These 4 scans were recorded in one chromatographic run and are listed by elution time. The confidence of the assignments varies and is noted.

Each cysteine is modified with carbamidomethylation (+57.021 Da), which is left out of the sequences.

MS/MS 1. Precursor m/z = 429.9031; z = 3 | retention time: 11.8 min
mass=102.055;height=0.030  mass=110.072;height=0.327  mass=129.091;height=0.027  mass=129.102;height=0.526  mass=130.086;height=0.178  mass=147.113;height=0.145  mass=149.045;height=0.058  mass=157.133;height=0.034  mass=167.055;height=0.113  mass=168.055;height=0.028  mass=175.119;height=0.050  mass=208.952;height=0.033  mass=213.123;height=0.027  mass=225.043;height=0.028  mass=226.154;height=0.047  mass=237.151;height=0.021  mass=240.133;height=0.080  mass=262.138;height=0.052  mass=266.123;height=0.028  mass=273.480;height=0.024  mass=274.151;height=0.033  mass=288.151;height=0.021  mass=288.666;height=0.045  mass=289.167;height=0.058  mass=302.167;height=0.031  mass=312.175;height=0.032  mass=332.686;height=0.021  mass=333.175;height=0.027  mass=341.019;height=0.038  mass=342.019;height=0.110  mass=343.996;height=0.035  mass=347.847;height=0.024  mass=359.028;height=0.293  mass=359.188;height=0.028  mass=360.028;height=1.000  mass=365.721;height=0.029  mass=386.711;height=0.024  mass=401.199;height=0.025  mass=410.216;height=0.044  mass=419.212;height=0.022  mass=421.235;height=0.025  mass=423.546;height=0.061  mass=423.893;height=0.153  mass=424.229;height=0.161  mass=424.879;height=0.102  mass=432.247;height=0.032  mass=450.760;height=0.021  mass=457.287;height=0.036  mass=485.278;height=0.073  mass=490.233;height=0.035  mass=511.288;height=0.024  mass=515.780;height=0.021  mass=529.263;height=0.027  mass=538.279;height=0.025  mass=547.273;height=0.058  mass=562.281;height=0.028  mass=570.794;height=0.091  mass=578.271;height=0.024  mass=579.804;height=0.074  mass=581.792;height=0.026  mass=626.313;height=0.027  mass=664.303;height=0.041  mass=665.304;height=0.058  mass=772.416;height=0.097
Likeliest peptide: KEEKPKDVADK picked at isotope +1 (very strong, 99%)
Marked peaks:
mass=102.055;height=0.030 [imm. E]  mass=110.072;height=0.327 [none]  mass=129.091;height=0.027 [none]  mass=129.102;height=0.526 [y1-H2O]  mass=130.086;height=0.178 [y1-NH3]  mass=147.113;height=0.145 [y1]  mass=149.045;height=0.058 [none]  mass=157.133;height=0.034 [none]  mass=167.055;height=0.113 [none]  mass=168.055;height=0.028 [none]  mass=175.119;height=0.050 [none]  mass=208.952;height=0.033 [none]  mass=213.123;height=0.027 [none]  mass=225.043;height=0.028 [none]  mass=226.154;height=0.047 [none]  mass=237.151;height=0.021 [none]  mass=240.133;height=0.080 [b2-H2O]  mass=262.138;height=0.052 [y2]  mass=266.123;height=0.028 [none]  mass=273.480;height=0.024 [none]  mass=274.151;height=0.033 [none]  mass=288.151;height=0.021 [none]  mass=288.666;height=0.045 [none]  mass=289.167;height=0.058 [none]  mass=302.167;height=0.031 [none]  mass=312.175;height=0.032 [none]  mass=332.686;height=0.021 [none]  mass=333.175;height=0.027 [y3]  mass=341.019;height=0.038 [none]  mass=342.019;height=0.110 [none]  mass=343.996;height=0.035 [none]  mass=347.847;height=0.024 [none]  mass=359.028;height=0.293 [none]  mass=359.188;height=0.028 [a3]  mass=360.028;height=1.000 [none]  mass=365.721;height=0.029 [none]  mass=386.711;height=0.024 [y7^2]  mass=401.199;height=0.025 [none]  mass=410.216;height=0.044 [none]  mass=419.212;height=0.022 [none]  mass=421.235;height=0.025 [none]  mass=423.546;height=0.061 [none]  mass=423.893;height=0.153 [parent-NH3^3]  mass=424.229;height=0.161 [parent-NH3^3 13C]  mass=424.879;height=0.102 [none]  mass=432.247;height=0.032 [y4]  mass=450.760;height=0.021 [y8^2]  mass=457.287;height=0.036 [none]  mass=485.278;height=0.073 [none]  mass=490.233;height=0.035 [none]  mass=511.288;height=0.024 [int. PKDVA]  mass=515.780;height=0.021 [none]  mass=529.263;height=0.027 [y5-H2O]  mass=538.279;height=0.025 [none]  mass=547.273;height=0.058 [y5]  mass=562.281;height=0.028 [b10-NH3^2]  mass=570.794;height=0.091 [b10^2]  mass=578.271;height=0.024 [none]  mass=579.804;height=0.074 [y10^2]  mass=581.792;height=0.026 [none]  mass=626.313;height=0.027 [int. PKDVAD]  mass=664.303;height=0.041 [none]  mass=665.304;height=0.058 [none]  mass=772.416;height=0.097 [y7]

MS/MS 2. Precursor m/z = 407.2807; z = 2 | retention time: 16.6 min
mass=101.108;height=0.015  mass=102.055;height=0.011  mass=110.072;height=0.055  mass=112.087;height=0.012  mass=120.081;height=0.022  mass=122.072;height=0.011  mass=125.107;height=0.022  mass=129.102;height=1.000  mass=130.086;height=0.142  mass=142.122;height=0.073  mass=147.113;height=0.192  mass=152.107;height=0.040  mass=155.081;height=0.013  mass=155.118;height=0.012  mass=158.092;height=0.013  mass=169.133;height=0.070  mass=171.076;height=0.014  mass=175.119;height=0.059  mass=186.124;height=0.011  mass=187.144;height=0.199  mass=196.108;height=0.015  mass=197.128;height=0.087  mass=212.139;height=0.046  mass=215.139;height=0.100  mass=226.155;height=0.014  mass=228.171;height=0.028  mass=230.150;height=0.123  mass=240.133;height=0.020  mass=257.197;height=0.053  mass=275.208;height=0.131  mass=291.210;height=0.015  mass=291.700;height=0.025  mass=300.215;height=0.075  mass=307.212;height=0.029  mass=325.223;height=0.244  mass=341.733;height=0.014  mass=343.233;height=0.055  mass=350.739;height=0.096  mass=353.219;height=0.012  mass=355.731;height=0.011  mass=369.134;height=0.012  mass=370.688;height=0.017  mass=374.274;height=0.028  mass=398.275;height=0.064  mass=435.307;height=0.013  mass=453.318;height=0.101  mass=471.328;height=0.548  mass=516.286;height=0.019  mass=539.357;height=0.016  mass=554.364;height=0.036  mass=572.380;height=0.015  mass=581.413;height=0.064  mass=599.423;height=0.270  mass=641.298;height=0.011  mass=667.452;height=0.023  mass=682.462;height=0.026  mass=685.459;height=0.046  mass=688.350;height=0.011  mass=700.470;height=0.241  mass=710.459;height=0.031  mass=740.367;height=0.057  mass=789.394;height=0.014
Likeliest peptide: LTKPVKK (very strong, 99%)
Marked peaks:
mass=101.108;height=0.015 [imm. K]  mass=102.055;height=0.011 [none]  mass=110.072;height=0.055 [none]  mass=112.087;height=0.012 [none]  mass=120.081;height=0.022 [none]  mass=122.072;height=0.011 [none]  mass=125.107;height=0.022 [none]  mass=129.102;height=1.000 [y1-H2O]  mass=130.086;height=0.142 [y1-NH3]  mass=142.122;height=0.073 [none]  mass=147.113;height=0.192 [y1]  mass=152.107;height=0.040 [none]  mass=155.081;height=0.013 [none]  mass=155.118;height=0.012 [none]  mass=158.092;height=0.013 [none]  mass=169.133;height=0.070 [none]  mass=171.076;height=0.014 [none]  mass=175.119;height=0.059 [none]  mass=186.124;height=0.011 [none]  mass=187.144;height=0.199 [a2]  mass=196.108;height=0.015 [none]  mass=197.128;height=0.087 [b2-H2O]  mass=212.139;height=0.046 [int. TK-H2O]  mass=215.139;height=0.100 [b2]  mass=226.155;height=0.014 [int. KP]  mass=228.171;height=0.028 [int. VK]  mass=230.150;height=0.123 [int. TK]  mass=240.133;height=0.020 [none]  mass=257.197;height=0.053 [y2-H2O]  mass=275.208;height=0.131 [y2]  mass=291.210;height=0.015 [none]  mass=291.700;height=0.025 [y5-NH3^2]  mass=300.215;height=0.075 [y5^2]  mass=307.212;height=0.029 [none]  mass=325.223;height=0.244 [b3-H2O]  mass=341.733;height=0.014 [y6-H2O^2]  mass=343.233;height=0.055 [b3]  mass=350.739;height=0.096 [y6^2]  mass=353.219;height=0.012 [none]  mass=355.731;height=0.011 [none]  mass=369.134;height=0.012 [none]  mass=370.688;height=0.017 [none]  mass=374.274;height=0.028 [y3]  mass=398.275;height=0.064 [parent-H2O^2]  mass=435.307;height=0.013 [none]  mass=453.318;height=0.101 [y4-H2O]  mass=471.328;height=0.548 [y4]  mass=516.286;height=0.019 [none]  mass=539.357;height=0.016 [b5]  mass=554.364;height=0.036 [none]  mass=572.380;height=0.015 [none]  mass=581.413;height=0.064 [none]  mass=599.423;height=0.270 [y5]  mass=641.298;height=0.011 [none]  mass=667.452;height=0.023 [b6]  mass=682.462;height=0.026 [y6-H2O]  mass=685.459;height=0.046 [none]  mass=688.350;height=0.011 [none]  mass=700.470;height=0.241 [y6]  mass=710.459;height=0.031 [none]  mass=740.367;height=0.057 [none]  mass=789.394;height=0.014 [none]

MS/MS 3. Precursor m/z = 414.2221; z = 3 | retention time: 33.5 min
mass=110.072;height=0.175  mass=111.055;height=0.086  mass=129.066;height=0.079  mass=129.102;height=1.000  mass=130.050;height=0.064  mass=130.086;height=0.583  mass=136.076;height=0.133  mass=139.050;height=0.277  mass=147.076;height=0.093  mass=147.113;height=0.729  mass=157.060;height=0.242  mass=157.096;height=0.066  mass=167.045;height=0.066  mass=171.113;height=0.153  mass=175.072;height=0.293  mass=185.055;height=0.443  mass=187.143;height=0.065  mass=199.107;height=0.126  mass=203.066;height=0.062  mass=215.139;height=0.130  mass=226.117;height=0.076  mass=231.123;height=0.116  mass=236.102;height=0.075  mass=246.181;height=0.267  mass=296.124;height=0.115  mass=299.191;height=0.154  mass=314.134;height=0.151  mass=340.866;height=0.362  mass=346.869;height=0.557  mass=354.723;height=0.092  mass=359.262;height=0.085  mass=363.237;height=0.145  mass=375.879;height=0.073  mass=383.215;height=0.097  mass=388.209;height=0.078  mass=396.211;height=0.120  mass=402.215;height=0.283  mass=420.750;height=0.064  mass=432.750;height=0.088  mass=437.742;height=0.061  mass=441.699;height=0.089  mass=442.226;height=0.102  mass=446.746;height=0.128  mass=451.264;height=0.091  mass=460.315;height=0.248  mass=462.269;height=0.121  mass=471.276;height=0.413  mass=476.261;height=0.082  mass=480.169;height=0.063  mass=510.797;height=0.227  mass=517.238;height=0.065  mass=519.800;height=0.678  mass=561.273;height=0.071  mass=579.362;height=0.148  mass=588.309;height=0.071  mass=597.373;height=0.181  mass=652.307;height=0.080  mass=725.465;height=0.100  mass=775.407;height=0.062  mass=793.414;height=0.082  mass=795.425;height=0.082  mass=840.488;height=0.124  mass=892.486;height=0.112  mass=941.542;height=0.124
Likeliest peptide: (fo)-SSPTDKHTLVK (weak, 60%); or S(fo)SPTDKHTLVK (very weak, 15%); or SS(fo)PTDKHTLVK (very weak, 15%)
The site of the modification is ambiguous.
Marked peaks for the leading candidate:
mass=110.072;height=0.175 [imm. H]  mass=111.055;height=0.086 [none]  mass=129.066;height=0.079 [none]  mass=129.102;height=1.000 [y1-H2O]  mass=130.050;height=0.064 [none]  mass=130.086;height=0.583 [y1-NH3]  mass=136.076;height=0.133 [none]  mass=139.050;height=0.277 [none]  mass=147.076;height=0.093 [none]  mass=147.113;height=0.729 [y1]  mass=157.060;height=0.242 [none]  mass=157.096;height=0.066 [none]  mass=167.045;height=0.066 [none]  mass=171.113;height=0.153 [int. PT-CO]  mass=175.072;height=0.293 [a2]  mass=185.055;height=0.443 [b2-H2O]  mass=187.143;height=0.065 [int. TL-CO]  mass=199.107;height=0.126 [int. PT]  mass=203.066;height=0.062 [b2]  mass=215.139;height=0.130 [int. TL]  mass=226.117;height=0.076 [none]  mass=231.123;height=0.116 [none]  mass=236.102;height=0.075 [none]  mass=246.181;height=0.267 [y2]  mass=296.124;height=0.115 [none]  mass=299.191;height=0.154 [y5^2]  mass=314.134;height=0.151 [b6-NH3^2]  mass=340.866;height=0.362 [none]  mass=346.869;height=0.557 [y9^3]  mass=354.723;height=0.092 [y6-NH3^2]  mass=359.262;height=0.085 [y3]  mass=363.237;height=0.145 [y6^2]  mass=375.879;height=0.073 [y10^3]  mass=383.215;height=0.097 [none]  mass=388.209;height=0.078 [none]  mass=396.211;height=0.120 [none]  mass=402.215;height=0.283 [none]  mass=420.750;height=0.064 [y7^2]  mass=432.750;height=0.088 [none]  mass=437.742;height=0.061 [none]  mass=441.699;height=0.089 [b8^2]  mass=442.226;height=0.102 [int. PTDK]  mass=446.746;height=0.128 [none]  mass=451.264;height=0.091 [int. HTLV]  mass=460.315;height=0.248 [y4]  mass=462.269;height=0.121 [y8-H2O^2]  mass=471.276;height=0.413 [y8^2]  mass=476.261;height=0.082 [none]  mass=480.169;height=0.063 [none]  mass=510.797;height=0.227 [y9-H2O^2]  mass=517.238;height=0.065 [none]  mass=519.800;height=0.678 [y9^2]  mass=561.273;height=0.071 [none]  mass=579.362;height=0.148 [y5-H2O]  mass=588.309;height=0.071 [none]  mass=597.373;height=0.181 [y5]  mass=652.307;height=0.080 [none]  mass=725.465;height=0.100 [y6]  mass=775.407;height=0.062 [none]  mass=793.414;height=0.082 [none]  mass=795.425;height=0.082 [none]  mass=840.488;height=0.124 [y7]  mass=892.486;height=0.112 [none]  mass=941.542;height=0.124 [y8]

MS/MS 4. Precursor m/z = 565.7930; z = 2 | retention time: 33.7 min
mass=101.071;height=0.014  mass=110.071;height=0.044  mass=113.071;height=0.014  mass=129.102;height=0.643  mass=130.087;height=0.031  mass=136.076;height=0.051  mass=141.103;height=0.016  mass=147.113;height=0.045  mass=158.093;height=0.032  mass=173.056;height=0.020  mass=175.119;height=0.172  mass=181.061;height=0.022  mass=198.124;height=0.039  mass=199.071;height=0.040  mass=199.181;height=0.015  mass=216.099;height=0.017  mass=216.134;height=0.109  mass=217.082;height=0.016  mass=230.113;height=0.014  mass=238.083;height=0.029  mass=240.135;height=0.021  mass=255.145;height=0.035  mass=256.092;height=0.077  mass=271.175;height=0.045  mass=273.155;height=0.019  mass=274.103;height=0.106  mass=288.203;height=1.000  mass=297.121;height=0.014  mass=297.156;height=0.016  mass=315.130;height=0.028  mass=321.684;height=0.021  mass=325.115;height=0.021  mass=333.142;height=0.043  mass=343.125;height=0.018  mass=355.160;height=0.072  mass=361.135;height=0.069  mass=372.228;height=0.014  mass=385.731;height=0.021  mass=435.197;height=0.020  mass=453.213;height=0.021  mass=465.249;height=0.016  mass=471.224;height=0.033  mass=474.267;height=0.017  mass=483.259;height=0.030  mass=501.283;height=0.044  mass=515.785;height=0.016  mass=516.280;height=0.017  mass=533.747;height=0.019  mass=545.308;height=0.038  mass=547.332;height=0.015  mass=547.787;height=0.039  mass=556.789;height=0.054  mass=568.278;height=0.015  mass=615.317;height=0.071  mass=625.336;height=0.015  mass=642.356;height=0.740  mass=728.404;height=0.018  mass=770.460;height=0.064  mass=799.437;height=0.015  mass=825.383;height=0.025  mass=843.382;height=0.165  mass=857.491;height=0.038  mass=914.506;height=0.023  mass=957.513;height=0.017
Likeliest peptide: (fo)-TSGSKPAADIR (strong, 85%)
Marked peaks:
mass=101.071;height=0.014 [none]  mass=110.071;height=0.044 [none]  mass=113.071;height=0.014 [none]  mass=129.102;height=0.643 [none]  mass=130.087;height=0.031 [none]  mass=136.076;height=0.051 [none]  mass=141.103;height=0.016 [none]  mass=147.113;height=0.045 [none]  mass=158.093;height=0.032 [y1-NH3]  mass=173.056;height=0.020 [none]  mass=175.119;height=0.172 [y1]  mass=181.061;height=0.022 [none]  mass=198.124;height=0.039 [int. SK-H2O]  mass=199.071;height=0.040 [b2-H2O]  mass=199.181;height=0.015 [none]  mass=216.099;height=0.017 [none]  mass=216.134;height=0.109 [int. SK]  mass=217.082;height=0.016 [b2]  mass=230.113;height=0.014 [none]  mass=238.083;height=0.029 [none]  mass=240.135;height=0.021 [int. PAA]  mass=255.145;height=0.035 [none]  mass=256.092;height=0.077 [b3-H2O]  mass=271.175;height=0.045 [y2-NH3]  mass=273.155;height=0.019 [y5^2]  mass=274.103;height=0.106 [b3]  mass=288.203;height=1.000 [y2]  mass=297.121;height=0.014 [none]  mass=297.156;height=0.016 [none]  mass=315.130;height=0.028 [none]  mass=321.684;height=0.021 [y6^2]  mass=325.115;height=0.021 [none]  mass=333.142;height=0.043 [a4]  mass=343.125;height=0.018 [b4-H2O]  mass=355.160;height=0.072 [int. PAAD]  mass=361.135;height=0.069 [b4]  mass=372.228;height=0.014 [none]  mass=385.731;height=0.021 [y7^2]  mass=435.197;height=0.020 [none]  mass=453.213;height=0.021 [none]  mass=465.249;height=0.016 [none]  mass=471.224;height=0.033 [b5-H2O]  mass=474.267;height=0.017 [y4]  mass=483.259;height=0.030 [none]  mass=501.283;height=0.044 [none]  mass=515.785;height=0.016 [none]  mass=516.280;height=0.017 [none]  mass=533.747;height=0.019 [none]  mass=545.308;height=0.038 [y5]  mass=547.332;height=0.015 [none]  mass=547.787;height=0.039 [none]  mass=556.789;height=0.054 [parent-H2O^2]  mass=568.278;height=0.015 [b6-H2O]  mass=615.317;height=0.071 [none]  mass=625.336;height=0.015 [y6-NH3]  mass=642.356;height=0.740 [y6]  mass=728.404;height=0.018 [none]  mass=770.460;height=0.064 [none]  mass=799.437;height=0.015 [none]  mass=825.383;height=0.025 [none]  mass=843.382;height=0.165 [b9]  mass=857.491;height=0.038 [y8]  mass=914.506;height=0.023 [y9]  mass=957.513;height=0.017 [none]

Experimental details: The sample under study is from Mus musculus. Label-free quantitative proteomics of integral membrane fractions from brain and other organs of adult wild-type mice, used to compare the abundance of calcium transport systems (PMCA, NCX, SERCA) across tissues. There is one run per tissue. Recorded for this sample: genotype: wild type; material: forebrain; extract: integral membrane fraction (carbonate-extracted); time: adult. Digestion: trypsin.